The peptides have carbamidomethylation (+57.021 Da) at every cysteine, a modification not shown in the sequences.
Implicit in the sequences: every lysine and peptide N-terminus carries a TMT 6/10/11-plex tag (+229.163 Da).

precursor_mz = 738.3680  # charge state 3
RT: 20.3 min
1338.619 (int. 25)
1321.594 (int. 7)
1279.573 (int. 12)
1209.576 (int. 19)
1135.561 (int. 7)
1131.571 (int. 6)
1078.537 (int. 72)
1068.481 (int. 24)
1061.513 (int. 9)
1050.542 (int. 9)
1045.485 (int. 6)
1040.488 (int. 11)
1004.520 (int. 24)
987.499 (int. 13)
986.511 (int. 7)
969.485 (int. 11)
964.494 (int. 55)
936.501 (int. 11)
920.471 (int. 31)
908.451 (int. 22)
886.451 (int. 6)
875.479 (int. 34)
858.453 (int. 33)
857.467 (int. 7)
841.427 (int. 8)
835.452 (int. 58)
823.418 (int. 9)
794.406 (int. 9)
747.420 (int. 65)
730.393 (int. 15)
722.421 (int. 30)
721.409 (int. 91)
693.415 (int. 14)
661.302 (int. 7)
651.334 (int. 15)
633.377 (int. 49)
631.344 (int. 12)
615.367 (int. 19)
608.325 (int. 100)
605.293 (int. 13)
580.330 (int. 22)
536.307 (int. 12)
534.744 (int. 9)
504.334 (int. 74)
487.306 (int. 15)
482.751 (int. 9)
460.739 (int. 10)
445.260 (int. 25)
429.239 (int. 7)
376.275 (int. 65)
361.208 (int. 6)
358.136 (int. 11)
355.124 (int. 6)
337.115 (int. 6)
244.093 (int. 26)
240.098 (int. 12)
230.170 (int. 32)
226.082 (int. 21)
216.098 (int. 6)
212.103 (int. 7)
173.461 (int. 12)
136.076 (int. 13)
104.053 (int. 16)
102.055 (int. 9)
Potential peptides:
* TNYINENMEQNEQK - 99%
Modifications: only the fixed ones
Calculated mass: 2212.0836 Da
Share of listed intensity explained: 77%
Cleavages seen: 12 of 13
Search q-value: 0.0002
Source protein: Leucine-rich repeat-containing protein 37B (LRRC37B, Q96QE4)
Precursor neutral mass: 2212.082 Da
Order not fixed by the main ion series: T1-N2
Fragment matches:
1338.619 (int. 25) b9+
1321.594 (int. 7) b9-NH3+
1279.573 (int. 12) ?
1209.576 (int. 19) b8+
1135.561 (int. 7) y7+
1131.571 (int. 6) ?
1078.537 (int. 72) b7+
1068.481 (int. 24) ?
1061.513 (int. 9) b7-NH3+
1050.542 (int. 9) a7+
1045.485 (int. 6) ?
1040.488 (int. 11) ?
1004.520 (int. 24) y6+
987.499 (int. 13) y6-NH3+
986.511 (int. 7) y6-H2O+
969.485 (int. 11) ?
964.494 (int. 55) b6+
936.501 (int. 11) a6+
920.471 (int. 31) ?
908.451 (int. 22) ?
886.451 (int. 6) ?
875.479 (int. 34) y5+
858.453 (int. 33) y5-NH3+
857.467 (int. 7) y5-H2O+
841.427 (int. 8) ?
835.452 (int. 58) b5+
823.418 (int. 9) ?
794.406 (int. 9) ?
747.420 (int. 65) y4+
730.393 (int. 15) y4-NH3+
722.421 (int. 30) ?
721.409 (int. 91) b4+
693.415 (int. 14) a4+
661.302 (int. 7) ?
651.334 (int. 15) ?
633.377 (int. 49) y3+
631.344 (int. 12) ?
615.367 (int. 19) y3-H2O+
608.325 (int. 100) b3+
605.293 (int. 13) ?
580.330 (int. 22) a3+
536.307 (int. 12) ?
534.744 (int. 9) ?
504.334 (int. 74) y2+
487.306 (int. 15) y2-NH3+
482.751 (int. 9) ?
460.739 (int. 10) ?
445.260 (int. 25) b2+
429.239 (int. 7) y5-H2O++
376.275 (int. 65) y1+
361.208 (int. 6) ?
358.136 (int. 11) internal NEN
355.124 (int. 6) ?
337.115 (int. 6) ?
244.093 (int. 26) internal NE
240.098 (int. 12) ?
230.170 (int. 32) tag ion
226.082 (int. 21) internal NE-H2O
216.098 (int. 6) internal NE-CO
212.103 (int. 7) ?
173.461 (int. 12) ?
136.076 (int. 13) imm(Y)
104.053 (int. 16) imm(M)
102.055 (int. 9) imm(E)

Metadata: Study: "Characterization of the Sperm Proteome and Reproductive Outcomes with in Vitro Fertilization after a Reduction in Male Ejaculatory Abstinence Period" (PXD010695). The sample was prepared from Homo sapiens. Sample conditions: material: sperm from semen; clinical group: normal. Cleavage enzyme: trypsin. MS2 spectra: HCD, acquired on Orbitrap Fusion.